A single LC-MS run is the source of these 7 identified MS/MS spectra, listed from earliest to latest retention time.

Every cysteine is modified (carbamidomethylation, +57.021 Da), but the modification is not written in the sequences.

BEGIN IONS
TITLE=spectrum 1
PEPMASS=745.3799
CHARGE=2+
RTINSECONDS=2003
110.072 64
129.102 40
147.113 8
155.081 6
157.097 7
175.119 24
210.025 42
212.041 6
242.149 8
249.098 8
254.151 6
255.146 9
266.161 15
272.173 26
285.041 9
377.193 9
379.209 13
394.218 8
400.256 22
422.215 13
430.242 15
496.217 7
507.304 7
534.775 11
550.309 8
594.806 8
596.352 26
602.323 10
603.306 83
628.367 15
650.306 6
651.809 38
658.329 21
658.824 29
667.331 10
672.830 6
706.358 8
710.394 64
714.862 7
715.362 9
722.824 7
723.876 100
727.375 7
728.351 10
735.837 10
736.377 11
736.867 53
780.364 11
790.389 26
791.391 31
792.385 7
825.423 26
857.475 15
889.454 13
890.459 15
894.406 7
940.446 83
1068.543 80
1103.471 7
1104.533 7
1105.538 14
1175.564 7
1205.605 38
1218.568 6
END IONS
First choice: [Carbamyl]-LQHKDDNPNLPR
Certainty: almost certain, 99%
Theoretical neutral mass: 1488.7433 Da; Protein's organism: Homo sapiens
Fragment annotation: 175.119 is y1 +R, 272.173 is y2 +P, 596.352 is y5 +PNL, 710.394 is y6 +N, 825.423 is y7 +D, 940.446 is y8 +D, 1068.543 is y9 +K, 534.775 is y9²⁺, 1205.605 is y10 +H, 603.306 is y10²⁺, 667.331 is y11²⁺ +Q, 157.097 is b1 +[Carbamyl]-L, 422.215 is b3 +QH, 550.309 is b4 +K, 780.364 is b6 +DD, 894.406 is b7 +N, 658.329 is b11²⁺, 255.146 is y2-NH3, 658.824 is y11-NH3²⁺, 129.102 is a1, 394.218 is a3, 736.377 is p-H2O²⁺, 736.867 is p-NH3²⁺, 266.161 is int. HK, 496.217 is int. HKDD, 110.072 is imm H

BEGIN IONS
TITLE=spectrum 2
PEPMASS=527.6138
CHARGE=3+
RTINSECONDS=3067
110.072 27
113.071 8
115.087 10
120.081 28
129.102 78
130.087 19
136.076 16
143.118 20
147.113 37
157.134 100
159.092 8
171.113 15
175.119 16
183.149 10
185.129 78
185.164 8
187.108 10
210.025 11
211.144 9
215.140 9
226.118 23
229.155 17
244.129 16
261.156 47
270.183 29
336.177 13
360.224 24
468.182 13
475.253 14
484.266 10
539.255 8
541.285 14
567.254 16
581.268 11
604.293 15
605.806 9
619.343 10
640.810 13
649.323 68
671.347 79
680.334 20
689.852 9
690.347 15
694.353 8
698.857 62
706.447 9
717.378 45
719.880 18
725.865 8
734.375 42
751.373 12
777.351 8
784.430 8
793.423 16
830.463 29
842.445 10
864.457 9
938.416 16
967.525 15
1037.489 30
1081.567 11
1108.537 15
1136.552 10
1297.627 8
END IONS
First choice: LAVSENHILEDVNK
Certainty: almost certain, 99%
Theoretical neutral mass: 1579.8206 Da; Protein's organism: Homo sapiens
Fragment annotation: 147.113 is y1 +K, 261.156 is y2 +N, 360.224 is y3 +V, 475.253 is y4 +D, 604.293 is y5 +E, 717.378 is y6 +L, 830.463 is y7 +I, 967.525 is y8 +H, 484.266 is y8²⁺, 1081.567 is y9 +N, 541.285 is y9²⁺, 605.806 is y10²⁺ +E, 1297.627 is y11 +S, 649.323 is y11²⁺, 698.857 is y12²⁺ +V, 734.375 is y13²⁺ +A, 185.129 is b2 +LA, 751.373 is b7, 864.457 is b8 +I, 129.102 is y1-H2O, 130.087 is y1-NH3, 244.129 is y2-NH3, 640.810 is y11-NH3²⁺, 689.852 is y12-H2O²⁺, 690.347 is y12-NH3²⁺, 725.865 is y13-NH3²⁺, 157.134 is a2, 143.118 is int. AV-CO, 171.113 is int. AV, 187.108 is int. VS, 468.182 is int. SENH, 110.072 is imm H

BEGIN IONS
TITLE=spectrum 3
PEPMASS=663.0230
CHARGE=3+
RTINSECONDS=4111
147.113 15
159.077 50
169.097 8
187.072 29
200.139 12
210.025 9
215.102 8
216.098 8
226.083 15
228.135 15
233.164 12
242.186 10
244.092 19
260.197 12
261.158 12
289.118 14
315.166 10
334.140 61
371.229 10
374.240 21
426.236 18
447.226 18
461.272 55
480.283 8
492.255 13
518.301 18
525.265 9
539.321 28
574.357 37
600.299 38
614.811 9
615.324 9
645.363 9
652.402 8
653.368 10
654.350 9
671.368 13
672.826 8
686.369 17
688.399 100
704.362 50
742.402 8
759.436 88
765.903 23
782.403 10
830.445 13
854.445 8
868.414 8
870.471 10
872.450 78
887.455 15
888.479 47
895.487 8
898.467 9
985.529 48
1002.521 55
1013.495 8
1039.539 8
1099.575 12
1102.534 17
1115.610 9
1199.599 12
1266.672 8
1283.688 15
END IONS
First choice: DAFLKEPALNEANLSNLK
Certainty: almost certain, 99%
Theoretical neutral mass: 1986.0422 Da; Protein's organism: Homo sapiens
Fragment annotation: 147.113 is y1 +K, 260.197 is y2 +L, 374.240 is y3 +N, 461.272 is y4 +S, 574.357 is y5 +L, 688.399 is y6 +N, 759.436 is y7 +A, 888.479 is y8 +E, 1002.521 is y9 +N, 1115.610 is y10 +L, 1283.688 is y12 +PA, 187.072 is b2 +DA, 334.140 is b3 +F, 447.226 is b4 +L, 704.362 is b6 +KE, 872.450 is b8 +PA, 985.529 is b9 +L, 1099.575 is b10 +N, 614.811 is b11²⁺ +E, 242.186 is y2-H2O, 671.368 is y6-NH3, 870.471 is y8-H2O, 1266.672 is y12-NH3, 854.445 is b8-H2O, 159.077 is a2, 169.097 is int. PA, 200.139 is int. LN-CO, 216.098 is int. NE-CO, 226.083 is int. NE-H2O, 228.135 is int. LN, 233.164 is int. FL-CO, 244.092 is int. NE, 261.158 is int. FL, 315.166 is int. NLS, 371.229 is int. LKE, 426.236 is int. KEPA, 518.301 is int. FLKE, 525.265 is int. PALNE

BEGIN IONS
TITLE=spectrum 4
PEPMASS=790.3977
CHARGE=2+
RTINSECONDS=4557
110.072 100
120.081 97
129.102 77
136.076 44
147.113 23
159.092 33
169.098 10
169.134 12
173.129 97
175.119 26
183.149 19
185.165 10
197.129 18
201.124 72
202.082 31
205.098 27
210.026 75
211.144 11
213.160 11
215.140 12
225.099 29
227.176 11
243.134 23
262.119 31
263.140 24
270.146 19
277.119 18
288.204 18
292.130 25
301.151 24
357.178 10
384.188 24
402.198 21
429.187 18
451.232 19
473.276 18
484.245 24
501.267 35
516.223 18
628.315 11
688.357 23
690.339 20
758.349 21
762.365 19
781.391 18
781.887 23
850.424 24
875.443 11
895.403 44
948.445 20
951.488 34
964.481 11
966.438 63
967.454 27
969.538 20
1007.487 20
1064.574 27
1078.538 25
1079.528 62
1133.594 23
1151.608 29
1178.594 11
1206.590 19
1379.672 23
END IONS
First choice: SLSNVIAHEISHSW
Certainty: almost certain, 99%
Theoretical neutral mass: 1578.7791 Da; Protein's organism: Homo sapiens
Fragment annotation: 205.098 is y1 +W, 292.130 is y2 +S, 429.187 is y3 +H, 516.223 is y4 +S, 758.349 is y6 +EI, 895.403 is y7 +H, 966.438 is y8 +A, 1079.528 is y9 +I, 1178.594 is y10 +V, 1379.672 is y12 +SN, 690.339 is y12²⁺, 201.124 is b2 +SL, 402.198 is b4 +SN, 501.267 is b5 +V, 951.488 is b9, 1064.574 is b10 +I, 1151.608 is b11 +S, 688.357 is b13²⁺ +HS, 948.445 is y8-H2O, 270.146 is b3-H2O, 384.188 is b4-H2O, 484.245 is b5-NH3, 1133.594 is b11-H2O, 173.129 is a2, 473.276 is a5, 781.391 is p-H2O²⁺, 781.887 is p-NH3²⁺, 185.165 is int. VI-CO, 202.082 is int. SN, 213.160 is int. VI, 215.140 is int. EI-CO, 225.099 is int. SH, 243.134 is int. EI, 301.151 is int. SNV, 451.232 is int. IAHE, 110.072 is imm H, 159.092 is imm W

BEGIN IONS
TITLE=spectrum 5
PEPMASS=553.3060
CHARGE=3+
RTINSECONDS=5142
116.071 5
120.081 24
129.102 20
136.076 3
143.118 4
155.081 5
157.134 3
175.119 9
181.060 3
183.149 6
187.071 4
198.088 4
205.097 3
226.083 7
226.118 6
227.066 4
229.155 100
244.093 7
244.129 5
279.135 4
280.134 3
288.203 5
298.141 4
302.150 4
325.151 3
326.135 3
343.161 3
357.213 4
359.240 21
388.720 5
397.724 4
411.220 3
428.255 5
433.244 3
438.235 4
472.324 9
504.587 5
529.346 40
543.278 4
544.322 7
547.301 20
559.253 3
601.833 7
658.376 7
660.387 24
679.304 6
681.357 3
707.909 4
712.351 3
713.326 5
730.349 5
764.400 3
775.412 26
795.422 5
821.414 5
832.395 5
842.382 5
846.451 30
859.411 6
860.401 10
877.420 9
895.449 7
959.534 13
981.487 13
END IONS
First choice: QDVLDKLADMGIAIR
Certainty: highly likely, 90%
Theoretical neutral mass: 1656.8869 Da; Protein's organism: Homo sapiens
Fragment annotation: 175.119 is y1 +R, 288.203 is y2 +I, 359.240 is y3 +A, 472.324 is y4 +I, 529.346 is y5 +G, 660.387 is y6 +M, 775.412 is y7 +D, 846.451 is y8 +A, 959.534 is y9 +L, 544.322 is y10²⁺ +K, 601.833 is y11²⁺ +D, 658.376 is y12²⁺ +L, 707.909 is y13²⁺ +V, 244.093 is b2 +QD, 343.161 is b3 +V, 226.083 is b2-H2O, 227.066 is b2-NH3, 325.151 is b3-H2O, 326.135 is b3-NH3, 438.235 is b4-H2O, 681.357 is b6-H2O, 795.422 is b7-NH3, 397.724 is b7-H2O²⁺, 433.244 is b8-H2O²⁺, 981.487 is b9-NH3, 547.301 is p-H2O³⁺, 187.071 is int. AD, 244.129 is int. DK, 357.213 is int. LDK

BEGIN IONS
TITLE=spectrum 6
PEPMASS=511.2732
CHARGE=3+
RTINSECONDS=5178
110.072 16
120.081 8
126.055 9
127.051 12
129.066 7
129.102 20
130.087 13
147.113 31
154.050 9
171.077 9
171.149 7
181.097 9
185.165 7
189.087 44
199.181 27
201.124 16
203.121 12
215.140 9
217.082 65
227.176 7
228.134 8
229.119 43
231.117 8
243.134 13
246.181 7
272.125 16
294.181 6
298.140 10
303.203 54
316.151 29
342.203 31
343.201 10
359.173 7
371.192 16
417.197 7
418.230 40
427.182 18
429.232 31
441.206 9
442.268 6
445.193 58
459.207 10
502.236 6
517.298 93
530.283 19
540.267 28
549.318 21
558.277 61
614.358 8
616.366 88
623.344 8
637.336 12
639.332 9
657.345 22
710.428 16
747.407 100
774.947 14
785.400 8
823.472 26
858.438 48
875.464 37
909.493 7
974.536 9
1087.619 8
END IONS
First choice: SEVELVQMVVDGVK
Certainty: almost certain, 99%
Theoretical neutral mass: 1530.7963 Da; Protein's organism: Homo sapiens
Fragment annotation: 147.113 is y1 +K, 246.181 is y2 +V, 303.203 is y3 +G, 418.230 is y4 +D, 517.298 is y5 +V, 616.366 is y6 +V, 747.407 is y7 +M, 875.464 is y8 +Q, 974.536 is y9 +V, 1087.619 is y10 +L, 217.082 is b2 +SE, 316.151 is b3 +V, 445.193 is b4 +E, 558.277 is b5 +L, 657.345 is b6 +V, 785.400 is b7 +Q, 129.102 is y1-H2O, 130.087 is y1-NH3, 858.438 is y8-NH3, 429.232 is y8-H2O²⁺, 298.140 is b3-H2O, 427.182 is b4-H2O, 540.267 is b5-H2O, 639.332 is b6-H2O, 189.087 is a2, 417.197 is a4, 530.283 is a5, 201.124 is int. EV-CO, 203.121 is int. MV-CO, 215.140 is int. EL-CO, 228.134 is int. VQ, 229.119 is int. EV, 231.117 is int. MV, 243.134 is int. EL, 272.125 is int. VDG, 342.203 is int. VEL, 359.173 is int. VQM, 371.192 is int. VVDG

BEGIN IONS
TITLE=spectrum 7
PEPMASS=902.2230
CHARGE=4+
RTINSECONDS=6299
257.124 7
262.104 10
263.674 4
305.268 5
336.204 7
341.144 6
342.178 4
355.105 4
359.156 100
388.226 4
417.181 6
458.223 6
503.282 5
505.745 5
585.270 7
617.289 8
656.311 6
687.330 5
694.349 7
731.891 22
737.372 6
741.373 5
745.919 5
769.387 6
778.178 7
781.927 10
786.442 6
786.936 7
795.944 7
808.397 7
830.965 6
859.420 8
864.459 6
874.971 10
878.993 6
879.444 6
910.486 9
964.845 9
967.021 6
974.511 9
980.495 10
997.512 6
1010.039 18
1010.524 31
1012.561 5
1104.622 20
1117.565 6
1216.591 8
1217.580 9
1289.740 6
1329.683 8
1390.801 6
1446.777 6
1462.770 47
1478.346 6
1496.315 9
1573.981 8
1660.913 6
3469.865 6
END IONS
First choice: ASVPDGFLSELTQQLAQATGKPPQYIAVHVVPDQ at M+1
Certainty: highly likely, 90%
Theoretical neutral mass: 3603.8573 Da; Protein's organism: Homo sapiens
Fragment annotation: 262.104 is y2 +DQ, 359.156 is y3 +P, 458.223 is y4 +V, 694.349 is y6 +HV, 864.459 is y8 +AV, 1462.770 is y13, 731.891 is y13²⁺, 795.944 is y14²⁺ +K, 874.971 is y16²⁺ +TG, 910.486 is y17²⁺ +A, 974.511 is y18²⁺ +Q, 1010.039 is y19²⁺ +A, 341.144 is y3-H2O, 786.936 is y14-H2O²⁺, 656.311 is b7-H2O, 769.387 is b8-H2O, 257.124 is int. QQ, 336.204 is int. VHV, 617.289 is int. PDGFLS

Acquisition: Sampled organism(s): Homo sapiens. How were the ions fragmented? By HCD.